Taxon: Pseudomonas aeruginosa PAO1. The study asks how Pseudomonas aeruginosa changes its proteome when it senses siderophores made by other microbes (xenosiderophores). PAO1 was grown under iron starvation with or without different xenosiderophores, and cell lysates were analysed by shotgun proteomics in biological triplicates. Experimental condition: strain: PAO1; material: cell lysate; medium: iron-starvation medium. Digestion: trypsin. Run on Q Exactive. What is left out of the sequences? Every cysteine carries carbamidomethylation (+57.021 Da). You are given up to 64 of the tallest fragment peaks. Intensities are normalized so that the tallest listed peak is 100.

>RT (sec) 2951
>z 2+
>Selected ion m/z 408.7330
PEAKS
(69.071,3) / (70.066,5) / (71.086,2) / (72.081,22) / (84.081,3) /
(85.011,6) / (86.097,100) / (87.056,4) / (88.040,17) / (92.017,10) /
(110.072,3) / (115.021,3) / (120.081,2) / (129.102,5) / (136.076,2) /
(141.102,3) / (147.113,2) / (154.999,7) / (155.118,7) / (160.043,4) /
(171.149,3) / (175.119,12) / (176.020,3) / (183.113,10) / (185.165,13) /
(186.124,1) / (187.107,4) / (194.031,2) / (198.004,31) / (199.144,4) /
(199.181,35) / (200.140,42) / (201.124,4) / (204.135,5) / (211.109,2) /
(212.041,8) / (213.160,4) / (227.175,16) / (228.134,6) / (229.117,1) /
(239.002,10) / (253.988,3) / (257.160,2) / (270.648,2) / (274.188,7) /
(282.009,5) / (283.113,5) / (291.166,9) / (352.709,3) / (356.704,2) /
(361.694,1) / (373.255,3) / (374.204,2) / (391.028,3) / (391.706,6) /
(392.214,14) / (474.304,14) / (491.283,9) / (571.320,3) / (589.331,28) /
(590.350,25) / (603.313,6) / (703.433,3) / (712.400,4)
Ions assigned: immonium L/I = 86.097; a2 = 200.140; y5 = 589.331; immonium V = 72.081; immonium D = 88.040; y4 = 474.304; y1 = 175.119; int. TV-18 = 183.113; y2 = 274.188; b2 = 228.134; a1 = 87.056; int. TV = 201.124; int. VV = 199.144; y3 = 373.255; int. VV-28 = 171.149; y5-18 = 571.320; y2-17 = 257.160; b2-17 = 211.109; int. LD = 229.117
Candidate sequences: {"NLDTVVR": 0.98}
Precursor mass error: +1.6 ppm
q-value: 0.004
Measured neutral mass: 815.451 Da
Apparently also in the isolation window: ILVVTSGK (2+, m/z 408.76): y1 = 147.113; y2 = 204.135; b2 = 227.175; y3 = 291.166; y4 = 392.214; y5 = 491.283; y6 = 590.350; y7 = 703.433